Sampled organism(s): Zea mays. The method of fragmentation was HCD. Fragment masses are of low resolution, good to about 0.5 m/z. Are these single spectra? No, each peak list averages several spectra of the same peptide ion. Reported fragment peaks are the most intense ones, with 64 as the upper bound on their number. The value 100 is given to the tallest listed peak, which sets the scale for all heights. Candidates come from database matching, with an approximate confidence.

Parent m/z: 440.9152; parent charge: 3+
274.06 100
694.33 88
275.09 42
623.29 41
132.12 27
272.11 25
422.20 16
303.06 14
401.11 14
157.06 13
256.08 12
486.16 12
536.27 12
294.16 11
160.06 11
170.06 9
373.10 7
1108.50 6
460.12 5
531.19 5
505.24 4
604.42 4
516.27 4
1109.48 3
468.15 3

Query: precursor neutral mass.
1319.724 Da = 3 × (m/z − 1.00728).

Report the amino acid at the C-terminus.
Lysine, symbol K.

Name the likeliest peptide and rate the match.
1. IVDWLASNFKK - confident

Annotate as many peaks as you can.
y5-H2O²⁺ = 303.06, y3 = 422.20, a4 = 486.16, y4 = 536.27, y10²⁺ = 604.42, y5 = 623.29, y6 = 694.33, y9 = 1108.50, y9 iso1 = 1109.48

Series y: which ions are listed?
y3, y4, y5, y6, y9 and y10.

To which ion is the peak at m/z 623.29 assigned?
The m/z 623.29 peak is y5, meaning the last 5 residues (SNFKK), charge 1+.